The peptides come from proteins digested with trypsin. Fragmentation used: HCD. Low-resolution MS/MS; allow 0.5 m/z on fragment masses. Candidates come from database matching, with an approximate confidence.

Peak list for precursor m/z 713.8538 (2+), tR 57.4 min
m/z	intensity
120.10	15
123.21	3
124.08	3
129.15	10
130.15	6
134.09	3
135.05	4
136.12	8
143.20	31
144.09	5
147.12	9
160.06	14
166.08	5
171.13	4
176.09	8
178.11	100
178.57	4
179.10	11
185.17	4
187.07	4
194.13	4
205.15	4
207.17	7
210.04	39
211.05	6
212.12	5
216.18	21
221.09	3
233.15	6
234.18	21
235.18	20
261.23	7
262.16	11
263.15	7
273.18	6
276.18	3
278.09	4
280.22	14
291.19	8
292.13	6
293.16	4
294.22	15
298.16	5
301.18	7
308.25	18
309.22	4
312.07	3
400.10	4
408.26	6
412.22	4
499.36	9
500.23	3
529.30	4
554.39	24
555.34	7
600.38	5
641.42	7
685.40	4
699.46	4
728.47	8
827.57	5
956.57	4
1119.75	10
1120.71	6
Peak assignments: {"y1": 147.12, "y2": 294.22, "y4": 554.39, "y5": 641.42, "y6": 728.47, "y7": 827.57, "y8": 956.57, "y9": 1119.75, "b1": 171.13, "b2": 308.25, "b4": 600.38, "b5": 699.46, "y1-18": 129.15, "y2-18": 276.18, "a1": 143.20, "a2": 280.22, "imm(F)": 120.10, "imm(Y)": 136.12, "y4 13C": 555.34, "y9 13C": 1120.71}
Best hit: (cam)-LHYEVSSPYFK
Probability: 75%
Not ruled out: LH(cam)YEVSSPYFK, 15%
Too few site-determining ions to place the modification firmly.
Observed mass: 1425.693 Da